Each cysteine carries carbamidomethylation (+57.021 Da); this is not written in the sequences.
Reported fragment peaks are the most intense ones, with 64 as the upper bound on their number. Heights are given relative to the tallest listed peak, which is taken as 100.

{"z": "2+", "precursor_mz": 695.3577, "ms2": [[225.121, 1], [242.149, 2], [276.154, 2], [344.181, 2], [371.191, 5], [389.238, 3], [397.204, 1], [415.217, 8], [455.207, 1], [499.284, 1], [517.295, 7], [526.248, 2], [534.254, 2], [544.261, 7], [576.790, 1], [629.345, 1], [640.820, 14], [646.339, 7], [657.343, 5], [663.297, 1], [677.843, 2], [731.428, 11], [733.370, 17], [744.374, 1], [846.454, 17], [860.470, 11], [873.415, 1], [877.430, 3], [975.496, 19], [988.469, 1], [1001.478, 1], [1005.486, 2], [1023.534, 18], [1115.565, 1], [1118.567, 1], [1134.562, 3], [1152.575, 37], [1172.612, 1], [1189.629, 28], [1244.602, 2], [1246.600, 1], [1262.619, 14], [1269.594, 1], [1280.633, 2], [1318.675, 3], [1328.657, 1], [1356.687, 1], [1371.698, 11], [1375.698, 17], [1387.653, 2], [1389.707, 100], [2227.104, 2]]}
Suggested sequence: AEK[hydroxyisobutyryl]ELSEQIEK
Probability: 90%
Modified residues: hydroxyisobutyrylation on K3; Matched intensity: 58%; Backbone bonds with an ion: 9 of 10; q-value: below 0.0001; Organism: Mus musculus
Interpreted peaks: y2 (276.15); int(EQI) (371.19); y3 (389.24); b3-H2O (397.20); b3 (415.22); y4-H2O (499.28); y4 (517.30); b4-H2O (526.25); b4 (544.26); a5 (629.35); y5 (646.34); b5 (657.34); y6 (733.37); b6 (744.37); y7 (846.45); b7 (873.42); y8 (975.50); b8 (1001.48); y9-NH3 (1172.61); y9 (1189.63); y10 (1318.68); parent (1389.71)

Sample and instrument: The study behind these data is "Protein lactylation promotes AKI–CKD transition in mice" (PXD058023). The sample was prepared from Mus musculus. Experimental condition: material: kidney. Proteolysis was carried out with trypsin. The measurements were made on timsTOF Pro. Note that fragments of known charge are reported as if singly charged.